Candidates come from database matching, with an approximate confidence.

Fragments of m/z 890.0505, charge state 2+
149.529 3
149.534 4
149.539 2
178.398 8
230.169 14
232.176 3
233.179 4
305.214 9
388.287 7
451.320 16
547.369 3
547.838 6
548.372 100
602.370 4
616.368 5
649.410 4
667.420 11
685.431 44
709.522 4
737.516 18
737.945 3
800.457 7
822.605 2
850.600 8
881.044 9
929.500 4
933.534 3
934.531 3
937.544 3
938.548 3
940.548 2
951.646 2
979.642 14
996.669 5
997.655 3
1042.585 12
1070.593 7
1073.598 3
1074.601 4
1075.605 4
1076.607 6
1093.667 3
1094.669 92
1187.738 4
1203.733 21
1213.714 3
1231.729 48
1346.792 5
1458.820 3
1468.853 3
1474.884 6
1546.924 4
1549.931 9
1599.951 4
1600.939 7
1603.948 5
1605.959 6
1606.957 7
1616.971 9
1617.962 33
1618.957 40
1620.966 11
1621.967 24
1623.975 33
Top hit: [+304.2071]-K[+304.2071]LEDHPK[+304.2071] (confidence 99%)
PTMs: a TMTpro tag on the N-terminus, a TMTpro tag on K1 and a TMTpro tag on K7
Bonds covered: 6 of 6
Order not fixed by the main ion series: none
Fragment annotation: 451.320 y1, 548.372 y2, 685.431 y3, 800.457 y4, 929.500 y5, 1042.585 y6, 737.516 b1, 850.600 b2, 979.642 b3, 1094.669 b4, 547.838 b4^2, 1231.729 b5, 616.368 b5^2, 667.420 y3-H2O, 1213.714 b5-H2O, 709.522 a1, 822.605 a2, 951.646 a3, 1203.733 a5, 881.044 parent-H2O^2, 305.214 cleaved tag

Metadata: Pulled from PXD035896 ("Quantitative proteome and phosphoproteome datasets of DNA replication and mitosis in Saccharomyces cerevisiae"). The biological material was derived from Saccharomyces cerevisiae. Sample conditions: strain: W303; material: cells; genotype: wild type; medium: YEPD (yeast extract, peptone, glucose); method: TMT isobaric labelling. The protease used was trypsin. Fragmentation used: HCD.